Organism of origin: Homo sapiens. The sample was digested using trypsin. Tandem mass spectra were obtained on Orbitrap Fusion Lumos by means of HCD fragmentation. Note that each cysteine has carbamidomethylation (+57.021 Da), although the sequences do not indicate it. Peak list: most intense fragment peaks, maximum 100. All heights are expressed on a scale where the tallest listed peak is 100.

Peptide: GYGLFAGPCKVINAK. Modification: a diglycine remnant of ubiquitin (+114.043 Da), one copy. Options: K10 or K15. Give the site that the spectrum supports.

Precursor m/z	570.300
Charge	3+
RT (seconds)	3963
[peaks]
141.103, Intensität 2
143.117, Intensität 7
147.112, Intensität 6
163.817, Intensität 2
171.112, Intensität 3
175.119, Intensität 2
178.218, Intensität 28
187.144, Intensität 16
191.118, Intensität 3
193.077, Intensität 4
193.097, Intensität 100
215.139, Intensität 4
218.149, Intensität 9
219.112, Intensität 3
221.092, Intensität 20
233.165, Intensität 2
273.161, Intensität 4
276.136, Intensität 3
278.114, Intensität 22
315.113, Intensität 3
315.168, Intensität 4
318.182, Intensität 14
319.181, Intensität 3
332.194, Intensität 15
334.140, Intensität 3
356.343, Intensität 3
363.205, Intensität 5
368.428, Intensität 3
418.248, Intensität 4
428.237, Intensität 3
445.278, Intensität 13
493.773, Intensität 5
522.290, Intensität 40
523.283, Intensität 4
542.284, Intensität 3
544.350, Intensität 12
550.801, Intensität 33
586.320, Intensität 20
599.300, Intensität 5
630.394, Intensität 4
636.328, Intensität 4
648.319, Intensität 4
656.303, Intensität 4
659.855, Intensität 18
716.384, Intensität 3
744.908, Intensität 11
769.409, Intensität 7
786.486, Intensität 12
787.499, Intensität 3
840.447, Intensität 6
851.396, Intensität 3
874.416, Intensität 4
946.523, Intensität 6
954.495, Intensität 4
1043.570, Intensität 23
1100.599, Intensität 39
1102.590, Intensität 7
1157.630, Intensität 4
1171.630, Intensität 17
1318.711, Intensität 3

K10 fits y2 at 218.149, y4 at 445.278 and y5 at 544.350; the alternative, K15, fails to. Answer: K10 (GYGLFAGPCK[GG]VINAK).

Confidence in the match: confident
Fragment ions: 147.112 [y1], 218.149 [y2], 332.194 [y3], 445.278 [y4], 544.350 [y5], 786.486 [y6], 946.523 [y7], 1043.570 [y8], 522.290 [y8++], 1100.599 [y9], 550.801 [y9++], 1171.630 [y10], 586.320 [y10++], 1318.711 [y11], 659.855 [y11++], 744.908 [y13++], 221.092 [b2], 278.114 [b3], 315.168 [y3-NH3], 542.284 [y9-NH3++], 648.319 [b7-H2O], 193.097 [a2], 143.117 [internal GL-CO], 171.112 [internal GL], 191.118 [internal FA-CO], 219.112 [internal FA], 276.136 [internal FAG], 315.113 [internal GPC], 318.182 [internal GLF], 599.300 [internal PCK[GG]V]